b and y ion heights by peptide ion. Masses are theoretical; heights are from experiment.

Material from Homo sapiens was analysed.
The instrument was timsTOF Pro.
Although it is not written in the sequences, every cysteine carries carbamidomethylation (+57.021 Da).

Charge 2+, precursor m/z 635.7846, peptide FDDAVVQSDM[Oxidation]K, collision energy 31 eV
263.103|11 <b2>
294.148|7 <y2>
378.130|49 <b3>
409.175|8 <y3>
449.167|26 <b4>
496.207|26 <y4>
548.235|36 <b5>
624.266|58 <y5>
647.304|7 <b6>
723.334|100 <y6>
775.362|3 <b7>
822.403|5 <y7>
862.394|3 <b8>
893.440|13 <y8>
977.421|2 <b9>
1008.467|2 <y9>
1123.494|11 <y10>
1124.456|5 <b10>

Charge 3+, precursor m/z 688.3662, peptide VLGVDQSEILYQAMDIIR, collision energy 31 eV
401.287|81 <y3>
516.314|50 <y4>
561.802|65 <y9(2+)>
647.354|27 <y5>
718.392|100 <y6>
828.410|73 <b8>
846.450|35 <y7>
941.494|41 <b9>
1009.514|65 <y8>
1054.578|63 <b10>
1122.598|45 <y9>

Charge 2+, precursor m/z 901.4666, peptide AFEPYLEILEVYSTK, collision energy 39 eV
219.113|52 <b2>
248.160|39 <y2>
335.193|14 <y3>
348.155|22 <b3>
445.208|15 <b4>
498.256|23 <y4>
597.324|17 <y5>
608.271|26 <b5>
721.356|30 <b6>
726.367|100 <y6>
839.451|29 <y7>
850.398|23 <b7>
952.535|18 <y8>
963.482|22 <b8>
1081.578|16 <y9>
1194.662|17 <y10>
1357.725|18 <y11>
1454.778|14 <y12>

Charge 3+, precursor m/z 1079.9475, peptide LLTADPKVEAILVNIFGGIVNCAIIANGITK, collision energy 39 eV
532.309|87 <y5>
603.346|56 <y6>
716.430|70 <y7>
739.435|90 <b7>
795.977|100 <b15(2+)>
1032.609|78 <b20(2+)>

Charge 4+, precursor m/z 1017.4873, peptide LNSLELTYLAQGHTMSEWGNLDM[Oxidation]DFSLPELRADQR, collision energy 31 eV
836.922|100 <b15(2+)>
968.465|78 <y16(2+)>
1066.510|71 <b19(2+)>
1311.104|58 <b23(2+)>

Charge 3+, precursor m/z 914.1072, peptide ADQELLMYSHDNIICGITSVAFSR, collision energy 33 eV
262.151|37 <y2>
315.130|35 <b3>
409.219|20 <y3>
444.173|26 <b4>
480.257|67 <y4>
549.274|87 <y10(2+)>
557.257|32 <b5>
579.325|36 <y5>
605.816|85 <y11(2+)>
662.358|42 <y12(2+)>
666.357|48 <y6>
670.341|34 <b6>
709.306|84 <b12(2+)>
719.380|9 <y13(2+)>
765.848|100 <b13(2+)>
767.405|94 <y7>
776.893|45 <y14(2+)>
801.381|37 <b7>
822.390|33 <b14(2+)>
845.422|27 <y15(2+)>
880.489|19 <y8>
888.939|11 <y16(2+)>
902.406|47 <b15(2+)>
930.916|57 <b16(2+)>
937.510|40 <y9>
964.444|23 <b8>
970.470|22 <y17(2+)>
987.458|53 <b17(2+)>
1035.990|66 <y18(2+)>
1037.982|69 <b18(2+)>
1092.532|31 <y19(2+)>
1097.541|36 <y10>
1131.032|28 <b20(2+)>
1149.074|31 <y20(2+)>
1166.551|27 <b21(2+)>
1188.535|31 <b10>
1210.625|18 <y11>
1213.596|21 <y21(2+)>
1552.779|4 <y14>
1643.773|20 <b14>

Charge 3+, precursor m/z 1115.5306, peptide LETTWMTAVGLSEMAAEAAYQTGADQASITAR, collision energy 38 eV
344.182|69 <b3>
347.204|80 <y3>
445.229|100 <b4>
460.288|81 <y4>
547.320|73 <y5>
609.807|78 <y12(2+)>
618.357|46 <y6>
631.309|77 <b5>
691.339|97 <y13(2+)>
746.416|78 <y7>
762.349|73 <b6>
762.376|86 <y15(2+)>
861.442|64 <y8>
862.416|75 <y17(2+)>
863.397|25 <b7>
932.480|54 <y9>
934.434|42 <b8>
989.501|99 <y10>
1033.502|70 <b9>
1090.524|64 <b10>
1090.549|18 <y11>
1156.545|85 <y23(2+)>
1203.608|59 <b11>
1218.607|8 <y12>

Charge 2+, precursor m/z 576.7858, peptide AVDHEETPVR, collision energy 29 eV
423.199|100 <b4>
472.288|60 <y4>
552.241|31 <b5>
601.330|63 <y5>
681.284|42 <b6>
730.373|79 <y6>
782.332|54 <b7>
867.432|61 <y7>
978.453|37 <b9>
982.459|42 <y8>

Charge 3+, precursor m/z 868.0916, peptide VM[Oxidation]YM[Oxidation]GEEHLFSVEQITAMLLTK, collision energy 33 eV
248.160|46 <y2>
361.245|79 <y3>
410.174|50 <b3>
445.773|100 <y8(2+)>
561.733|12 <b9(2+)>
605.369|65 <y5>
635.268|49 <b10(2+)>
667.373|21 <y12(2+)>
676.406|55 <y6>
678.784|36 <b11(2+)>
728.318|66 <b12(2+)>
777.454|31 <y7>
792.839|50 <b13(2+)>
797.450|42 <y14(2+)>
856.868|49 <b14(2+)>
890.538|47 <y8>
913.410|35 <b15(2+)>
963.934|28 <b16(2+)>
995.022|52 <y17(2+)>
1018.597|32 <y9>
1023.532|44 <y18(2+)>
1147.639|29 <y10>
1333.740|6 <y12>

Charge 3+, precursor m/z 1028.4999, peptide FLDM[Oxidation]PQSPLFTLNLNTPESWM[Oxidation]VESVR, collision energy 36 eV
261.160|39 <b2>
274.187|32 <y2>
361.219|40 <y3>
376.187|24 <b3>
490.262|47 <y4>
505.242|63 <y8(2+)>
523.222|32 <b4>
589.330|28 <y5>
618.290|100 <y10(2+)>
668.814|43 <y11(2+)>
725.835|33 <y12(2+)>
736.366|7 <y6>
748.333|14 <b6>
782.377|25 <y13(2+)>
835.365|30 <b7>
839.399|71 <y14(2+)>
922.445|18 <y7>
946.465|4 <y16(2+)>
1009.477|9 <y8>
1019.999|32 <y17(2+)>
1045.502|11 <b9>
1125.067|21 <y19(2+)>
1138.520|26 <y9>
1192.571|16 <b10>
1235.573|7 <y10>
1281.139|36 <y22(2+)>
1336.620|30 <y11>
1520.745|22 <b13>

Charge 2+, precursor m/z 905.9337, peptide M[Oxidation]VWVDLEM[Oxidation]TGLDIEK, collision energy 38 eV
247.111|25 <b2>
276.155|45 <y2>
433.190|100 <b3>
504.266|31 <y4>
532.259|45 <b4>
617.350|31 <y5>
674.372|20 <y6>
760.370|33 <b6>
775.420|32 <y7>
922.455|29 <y8>
1051.498|19 <y9>
1164.582|37 <y10>
1279.609|21 <y11>